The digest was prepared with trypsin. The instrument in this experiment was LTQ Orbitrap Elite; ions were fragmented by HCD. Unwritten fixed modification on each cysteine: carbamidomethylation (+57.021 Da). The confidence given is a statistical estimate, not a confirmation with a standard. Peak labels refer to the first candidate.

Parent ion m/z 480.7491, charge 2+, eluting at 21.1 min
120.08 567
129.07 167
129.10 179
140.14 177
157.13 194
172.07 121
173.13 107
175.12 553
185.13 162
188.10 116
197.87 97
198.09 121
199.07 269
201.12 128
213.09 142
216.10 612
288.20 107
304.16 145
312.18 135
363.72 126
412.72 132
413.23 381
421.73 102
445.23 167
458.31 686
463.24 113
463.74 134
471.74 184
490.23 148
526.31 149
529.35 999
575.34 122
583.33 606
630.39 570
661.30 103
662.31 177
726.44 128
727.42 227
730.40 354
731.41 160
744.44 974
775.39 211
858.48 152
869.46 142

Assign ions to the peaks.
| m/z | ion |
|---|---|
| 175.12 | y1 +R |
| 312.18 | y2 +H |
| 413.23 | y3 +T |
| 526.31 | y4 +L |
| 583.33 | y5 +G |
| 730.40 | y6 +F |
| 213.09 | b2-H2O |
| 471.74 | precursor-H2O++ |
| 120.08 | F immonium |

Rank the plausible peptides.
ETFGLTHR (very high)

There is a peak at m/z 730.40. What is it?
You are looking at y6 at m/z 730.40, which corresponds to the last 6 residues (FGLTHR), charge 1+.

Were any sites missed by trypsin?
None were missed.

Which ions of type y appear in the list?
y1, y2, y3, y4, y5 and y6.